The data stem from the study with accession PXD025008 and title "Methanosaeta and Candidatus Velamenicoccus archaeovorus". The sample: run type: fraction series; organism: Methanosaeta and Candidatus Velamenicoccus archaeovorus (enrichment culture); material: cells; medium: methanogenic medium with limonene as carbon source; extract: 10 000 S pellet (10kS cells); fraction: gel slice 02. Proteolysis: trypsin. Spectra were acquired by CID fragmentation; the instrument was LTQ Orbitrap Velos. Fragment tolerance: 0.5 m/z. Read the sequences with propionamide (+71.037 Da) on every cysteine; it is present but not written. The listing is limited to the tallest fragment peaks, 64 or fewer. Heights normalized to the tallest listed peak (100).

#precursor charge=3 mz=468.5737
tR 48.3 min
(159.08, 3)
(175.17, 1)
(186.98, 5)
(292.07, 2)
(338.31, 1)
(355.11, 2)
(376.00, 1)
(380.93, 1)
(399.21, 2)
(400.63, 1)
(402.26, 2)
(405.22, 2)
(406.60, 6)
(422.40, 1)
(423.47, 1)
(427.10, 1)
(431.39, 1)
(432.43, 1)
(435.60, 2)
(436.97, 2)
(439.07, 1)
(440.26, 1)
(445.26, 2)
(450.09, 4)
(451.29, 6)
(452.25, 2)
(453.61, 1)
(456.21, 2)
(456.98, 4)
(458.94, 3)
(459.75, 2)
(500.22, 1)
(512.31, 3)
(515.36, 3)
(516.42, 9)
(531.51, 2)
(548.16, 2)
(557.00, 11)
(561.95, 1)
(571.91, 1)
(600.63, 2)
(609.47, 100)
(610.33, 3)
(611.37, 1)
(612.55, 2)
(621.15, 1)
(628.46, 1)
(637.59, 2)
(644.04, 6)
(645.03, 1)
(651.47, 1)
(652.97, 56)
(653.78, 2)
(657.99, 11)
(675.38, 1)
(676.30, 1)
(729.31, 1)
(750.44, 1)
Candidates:
1. VSWENLYLSHR (confidence 0.99)
Mass error: -0.1 ppm | Intensity explained: 60% | Cleavages seen: 5 of 10
Ion assignments:
(159.08, 3) (?)
(175.17, 1) (?)
(186.98, 5) (b2)
(292.07, 2) (?)
(338.31, 1) (?)
(355.11, 2) (b3-H2O)
(376.00, 1) (?)
(380.93, 1) (?)
(399.21, 2) (y3)
(400.63, 1) (?)
(402.26, 2) (?)
(405.22, 2) (?)
(406.60, 6) (?)
(422.40, 1) (?)
(423.47, 1) (?)
(427.10, 1) (?)
(431.39, 1) (?)
(432.43, 1) (?)
(435.60, 2) (?)
(436.97, 2) (?)
(439.07, 1) (?)
(440.26, 1) (?)
(445.26, 2) (?)
(450.09, 4) (?)
(451.29, 6) (?)
(452.25, 2) (?)
(453.61, 1) (?)
(456.21, 2) (?)
(456.98, 4) (?)
(458.94, 3) (?)
(459.75, 2) (?)
(500.22, 1) (?)
(512.31, 3) (y4)
(515.36, 3) (?)
(516.42, 9) (y8++)
(531.51, 2) (?)
(548.16, 2) (?)
(557.00, 11) (?)
(561.95, 1) (?)
(571.91, 1) (?)
(600.63, 2) (?)
(609.47, 100) (y9++)
(610.33, 3) (?)
(611.37, 1) (?)
(612.55, 2) (?)
(621.15, 1) (?)
(628.46, 1) (?)
(637.59, 2) (?)
(644.04, 6) (?)
(645.03, 1) (?)
(651.47, 1) (?)
(652.97, 56) (y10++)
(653.78, 2) (?)
(657.99, 11) (?)
(675.38, 1) (?)
(676.30, 1) (?)
(729.31, 1) (?)
(750.44, 1) (?)